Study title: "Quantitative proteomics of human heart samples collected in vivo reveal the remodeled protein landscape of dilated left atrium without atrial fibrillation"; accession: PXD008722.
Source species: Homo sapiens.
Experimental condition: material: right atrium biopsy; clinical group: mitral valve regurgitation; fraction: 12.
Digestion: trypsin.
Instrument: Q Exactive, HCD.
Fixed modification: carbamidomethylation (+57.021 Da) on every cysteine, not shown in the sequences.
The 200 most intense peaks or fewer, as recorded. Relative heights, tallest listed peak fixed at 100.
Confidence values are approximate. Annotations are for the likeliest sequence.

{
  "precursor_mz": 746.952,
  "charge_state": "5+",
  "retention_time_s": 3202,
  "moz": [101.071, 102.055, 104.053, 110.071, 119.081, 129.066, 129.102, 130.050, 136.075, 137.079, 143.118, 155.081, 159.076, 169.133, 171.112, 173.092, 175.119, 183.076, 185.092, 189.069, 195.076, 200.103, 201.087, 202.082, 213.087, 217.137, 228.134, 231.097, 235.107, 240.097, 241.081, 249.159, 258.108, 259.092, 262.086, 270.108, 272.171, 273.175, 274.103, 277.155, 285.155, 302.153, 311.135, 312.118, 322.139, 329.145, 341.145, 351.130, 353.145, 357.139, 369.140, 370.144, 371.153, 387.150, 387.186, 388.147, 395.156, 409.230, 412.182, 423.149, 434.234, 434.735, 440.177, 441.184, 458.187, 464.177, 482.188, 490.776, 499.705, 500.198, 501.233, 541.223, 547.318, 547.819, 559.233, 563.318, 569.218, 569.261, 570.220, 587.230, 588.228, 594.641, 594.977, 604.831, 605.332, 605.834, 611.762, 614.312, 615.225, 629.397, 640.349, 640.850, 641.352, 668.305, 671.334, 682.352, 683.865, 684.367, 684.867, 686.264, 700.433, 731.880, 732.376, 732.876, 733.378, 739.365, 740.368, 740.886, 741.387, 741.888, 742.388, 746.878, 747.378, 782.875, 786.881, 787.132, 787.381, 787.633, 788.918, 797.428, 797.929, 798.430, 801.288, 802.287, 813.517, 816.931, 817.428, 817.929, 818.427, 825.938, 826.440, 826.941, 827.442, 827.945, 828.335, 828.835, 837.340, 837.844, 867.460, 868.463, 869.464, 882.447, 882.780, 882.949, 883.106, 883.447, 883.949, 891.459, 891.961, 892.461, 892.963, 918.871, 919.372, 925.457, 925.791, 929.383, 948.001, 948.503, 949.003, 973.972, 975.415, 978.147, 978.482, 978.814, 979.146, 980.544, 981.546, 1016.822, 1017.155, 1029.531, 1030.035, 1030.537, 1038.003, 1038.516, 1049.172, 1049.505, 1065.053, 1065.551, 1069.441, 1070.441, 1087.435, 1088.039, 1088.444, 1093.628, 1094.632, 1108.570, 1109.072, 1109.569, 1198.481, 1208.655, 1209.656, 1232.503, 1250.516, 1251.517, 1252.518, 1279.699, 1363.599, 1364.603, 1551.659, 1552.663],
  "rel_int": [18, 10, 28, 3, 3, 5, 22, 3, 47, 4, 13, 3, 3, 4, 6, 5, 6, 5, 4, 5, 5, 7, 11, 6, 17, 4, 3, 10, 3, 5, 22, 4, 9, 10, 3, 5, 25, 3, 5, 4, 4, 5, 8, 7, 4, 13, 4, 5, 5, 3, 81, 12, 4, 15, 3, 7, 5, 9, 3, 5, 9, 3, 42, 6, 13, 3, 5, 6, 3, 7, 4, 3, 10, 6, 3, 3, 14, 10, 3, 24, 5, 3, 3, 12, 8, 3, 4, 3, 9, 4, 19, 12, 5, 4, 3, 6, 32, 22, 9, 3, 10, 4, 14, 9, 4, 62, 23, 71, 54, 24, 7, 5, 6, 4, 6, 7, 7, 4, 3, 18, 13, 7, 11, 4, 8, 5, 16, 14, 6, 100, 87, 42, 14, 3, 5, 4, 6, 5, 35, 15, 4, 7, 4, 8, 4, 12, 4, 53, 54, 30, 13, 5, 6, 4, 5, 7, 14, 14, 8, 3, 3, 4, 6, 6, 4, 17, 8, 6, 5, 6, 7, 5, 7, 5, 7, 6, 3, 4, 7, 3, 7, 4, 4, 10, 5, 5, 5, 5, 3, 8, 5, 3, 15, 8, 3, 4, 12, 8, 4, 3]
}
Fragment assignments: y1 (175.119); y2 (272.171); y3 (409.230); y4 (569.261); y6 (739.365); y7 (867.460); y7 2+ (434.234); y8 (980.544); y8 2+ (490.776); y9 (1093.628); y9 2+ (547.318); y10 (1208.655); y10 2+ (604.831); y11 (1279.699); y11 2+ (640.349); y12 2+ (683.865); y13 2+ (740.886); y14 2+ (797.428); y15 2+ (825.938); y16 2+ (891.459); y16 3+ (594.641); y17 2+ (948.001); y18 2+ (1029.531); y19 2+ (1065.053); y20 2+ (1108.570); y24 3+ (882.447); y25 3+ (925.457); y27 3+ (978.147); b2 (259.092); b3 (387.150); b4 (458.187); b5 (587.230); b16 2+ (837.340); b17 2+ (918.871); b18 2+ (975.415); b20 2+ (1069.441); y13-H2O 2+ (731.880); y13-NH3 2+ (732.376); y14-NH3 2+ (788.918); y15-H2O 2+ (816.931); y15-NH3 2+ (817.428); y16-NH3 2+ (882.949); b2-H2O (241.081); b3-H2O (369.140); b4-H2O (440.177); b5-H2O (569.218); b16-H2O 2+ (828.335); a1 (102.055); a2 (231.097); a5 (559.233); GL-CO internal (143.118); GT internal (159.076); GL internal (171.112); AE-CO internal (173.092); AE-H2O internal (183.076); PD-CO internal (185.092); MG internal (189.069); QA internal (200.103); AE internal (201.087); NS internal (202.082); PD internal (213.087); LN internal (228.134); AY internal (235.107); EQ-H2O internal (240.097); YL-CO internal (249.159); EQ internal (258.108); PDG internal (270.108); DGT internal (274.103); YL internal (277.155); GLN internal (285.155); LMG internal (302.153); EQA-H2O internal (311.135); SAY internal (322.139); EQA internal (329.145); PDGT internal (371.153); SADL internal (387.186); NSAD internal (388.147); PDGTE internal (500.198); PDGTED internal (615.225); Imm-Q (101.071); Imm-M (104.053); Imm-H (110.071); Imm-Y (136.075); Imm-Y iso1 (137.079); y2 iso1 (273.175); b3-H2O iso1 (370.144); y7 2+ iso1 (434.735); b4-H2O iso1 (441.184); y9 2+ iso1 (547.819); b5-H2O iso1 (570.220); b5 iso1 (588.228); y16 3+ iso1 (594.977); y10 2+ iso1 (605.332); y10 2+ iso2 (605.834); y11 2+ iso1 (640.850); y11 2+ iso2 (641.352); y12 2+ iso1 (684.367); y12 2+ iso2 (684.867); y13-NH3 2+ iso1 (732.876); y13-NH3 2+ iso2 (733.378); y6 iso1 (740.368); y13 2+ iso1 (741.387); y13 2+ iso2 (741.888); y13 2+ iso3 (742.388); y14 2+ iso1 (797.929); y14 2+ iso2 (798.430); y15-NH3 2+ iso1 (817.929); y15-NH3 2+ iso2 (818.427); y15 2+ iso1 (826.440); y15 2+ iso2 (826.941); y15 2+ iso3 (827.442); b16-H2O 2+ iso1 (828.835); b16 2+ iso1 (837.844); y7 iso1 (868.463); y7 iso2 (869.464); y24 3+ iso1 (882.780); y16-NH3 2+ iso1 (883.447); y16-NH3 2+ iso2 (883.949); y16 2+ iso1 (891.961); y16 2+ iso2 (892.461); y16 2+ iso3 (892.963); b17 2+ iso1 (919.372); y25 3+ iso1 (925.791); y17 2+ iso1 (948.503); y17 2+ iso2 (949.003); y27 3+ iso1 (978.482); y27 3+ iso2 (978.814); y27 3+ iso3 (979.146); y8 iso1 (981.546); y18 2+ iso1 (1030.035); y18 2+ iso2 (1030.537); y19 2+ iso1 (1065.551); y9 iso1 (1094.632); y20 2+ iso1 (1109.072); y20 2+ iso2 (1109.569); y10 iso1 (1209.656)
Top candidate: EEQAEPDGTEDADKSAYLMGLNSADLLKGLCHPR
Confidence: 99%
Modified residues: only the fixed ones | Cleavages seen: 26 of 33 | Organism: Homo sapiens